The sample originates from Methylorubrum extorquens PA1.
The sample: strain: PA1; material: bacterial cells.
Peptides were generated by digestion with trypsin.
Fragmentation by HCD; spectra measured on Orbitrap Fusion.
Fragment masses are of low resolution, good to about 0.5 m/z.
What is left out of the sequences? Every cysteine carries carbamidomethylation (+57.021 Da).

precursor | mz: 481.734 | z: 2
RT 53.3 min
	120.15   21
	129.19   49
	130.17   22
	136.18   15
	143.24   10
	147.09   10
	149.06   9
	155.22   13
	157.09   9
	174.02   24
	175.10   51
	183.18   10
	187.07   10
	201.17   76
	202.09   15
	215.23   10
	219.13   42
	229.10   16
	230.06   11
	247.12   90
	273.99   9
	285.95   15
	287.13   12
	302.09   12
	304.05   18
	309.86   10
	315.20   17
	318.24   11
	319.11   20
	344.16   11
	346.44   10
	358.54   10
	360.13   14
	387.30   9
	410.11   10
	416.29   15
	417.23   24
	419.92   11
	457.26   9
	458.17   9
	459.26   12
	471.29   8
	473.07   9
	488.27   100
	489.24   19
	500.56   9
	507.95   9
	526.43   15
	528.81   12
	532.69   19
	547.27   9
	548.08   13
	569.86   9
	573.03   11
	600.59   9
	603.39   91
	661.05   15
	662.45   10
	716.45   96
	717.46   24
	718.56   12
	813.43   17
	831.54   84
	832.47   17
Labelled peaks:
157.09: y1-H2O
175.10: y1
219.13: a2
229.10: b2-H2O
247.12: b2
304.05: y2
360.13: b3
416.29: y7²⁺
417.23: y3
457.26: b4-H2O
471.29: y4-NH3
488.27: y4
489.24: y4+i
603.39: y5
716.45: y6
717.46: y6+i
813.43: y7-H2O
831.54: y7
832.47: y7+i
Likeliest peptide: MDLDALER (prob. 99%)
Mods: none; Elemental formula: C39H67N11O15S; Calculated mass: 961.4539 Da; Explained intensity: 53%; Bonds covered: 7 of 7; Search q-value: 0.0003; Protein match: Phenylalanine--tRNA ligase alpha subunit (pheS, A0A2N9AUF0); Order not shown by the fragments: none